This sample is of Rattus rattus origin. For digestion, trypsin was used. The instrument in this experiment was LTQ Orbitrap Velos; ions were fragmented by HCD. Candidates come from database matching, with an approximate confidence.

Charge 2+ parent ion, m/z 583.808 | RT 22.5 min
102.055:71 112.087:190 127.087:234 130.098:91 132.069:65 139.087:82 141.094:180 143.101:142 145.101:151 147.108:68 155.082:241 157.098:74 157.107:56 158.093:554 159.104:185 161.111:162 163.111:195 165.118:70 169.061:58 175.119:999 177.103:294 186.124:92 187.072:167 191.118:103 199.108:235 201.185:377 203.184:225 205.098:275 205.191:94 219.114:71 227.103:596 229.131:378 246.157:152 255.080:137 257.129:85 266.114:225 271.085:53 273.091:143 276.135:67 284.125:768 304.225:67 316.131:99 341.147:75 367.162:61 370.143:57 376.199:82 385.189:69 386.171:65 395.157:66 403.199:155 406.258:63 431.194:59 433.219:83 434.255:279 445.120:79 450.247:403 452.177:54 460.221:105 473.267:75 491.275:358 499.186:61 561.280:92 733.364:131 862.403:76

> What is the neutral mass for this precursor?
It comes to 1165.601 Da, via (m/z − 1.00728) × 2.

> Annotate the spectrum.
y1+ +R: 175.119
y2+ +A: 246.157
y4+ +GF: 450.247
y7+ +GPE: 733.364
b1+ +(+304.21)-E: 434.255
b2+ +G: 491.275
y1-H2O+: 157.107
y1-NH3+: 158.093
y2-NH3+: 229.131
y3-NH3+: 376.199
y4-NH3+: 433.219
y5-H2O+: 561.280
b2-H2O+: 473.267
a1+: 406.258
internal GPE-H2O: 266.114
internal GFA: 276.135
internal GPE: 284.125
internal GPEG: 341.147
internal PEGF: 431.194
imm E: 102.055
imm R-NH3: 112.087

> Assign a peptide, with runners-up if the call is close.
- (+304.21)-EGPEGFAR, 99%

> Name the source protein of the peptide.
Pyruvate carboxylase, mitochondrial (Pc, P52873, Rattus norvegicus), residues 548 to 555.